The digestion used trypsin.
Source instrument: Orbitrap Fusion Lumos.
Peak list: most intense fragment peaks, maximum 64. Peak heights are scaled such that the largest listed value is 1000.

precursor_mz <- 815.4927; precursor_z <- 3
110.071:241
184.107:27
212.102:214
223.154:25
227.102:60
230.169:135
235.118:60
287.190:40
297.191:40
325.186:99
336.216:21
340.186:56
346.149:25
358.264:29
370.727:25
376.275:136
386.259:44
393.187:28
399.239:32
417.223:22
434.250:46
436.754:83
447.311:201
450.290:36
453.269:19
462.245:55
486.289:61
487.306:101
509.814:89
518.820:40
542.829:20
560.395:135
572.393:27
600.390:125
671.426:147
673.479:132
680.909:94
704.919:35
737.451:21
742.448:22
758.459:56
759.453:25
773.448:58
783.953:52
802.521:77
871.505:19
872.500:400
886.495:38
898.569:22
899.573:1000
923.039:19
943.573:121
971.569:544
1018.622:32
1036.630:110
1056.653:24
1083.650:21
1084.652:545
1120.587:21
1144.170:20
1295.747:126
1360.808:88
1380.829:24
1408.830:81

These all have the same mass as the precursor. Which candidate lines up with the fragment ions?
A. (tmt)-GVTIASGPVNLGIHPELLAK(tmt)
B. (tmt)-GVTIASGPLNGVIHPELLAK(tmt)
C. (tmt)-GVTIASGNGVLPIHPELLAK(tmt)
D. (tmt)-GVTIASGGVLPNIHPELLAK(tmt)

Candidate D. Looking at matched b and y ions, we get 20 for A, 20 for B, 20 for C and 26 for D.

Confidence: 0.99
Assignments:
899.573 → y6
1084.652 → b10
971.569 → b9
872.500 → b8
110.071 → immonium H
212.102 → int. PN
447.311 → y2
671.426 → b5
376.275 → y1
230.169 → tag ion
560.395 → y3
673.479 → y4
1295.747 → b12
600.390 → b4
943.573 → a9
1036.630 → y7
487.306 → b3
325.186 → int. LPN
680.909 → y10 2+
509.814 → y7-H2O 2+
1360.808 → y10
1408.830 → b13
802.521 → y5
227.102 → int. PE
235.118 → int. HP
773.448 → b14 2+
340.186 → int. PEL
758.459 → b6
462.245 → int. PNIH
386.259 → b2
287.190 → b1
518.820 → y7 2+
886.495 → b16 2+
450.290 → y6 2+
1018.622 → y7-H2O
358.264 → a2
572.393 → a4
184.107 → int. PN-CO
1380.829 → a13
1056.653 → a10
737.451 → y11 2+
453.269 → int. PELL
923.039 → y16 2+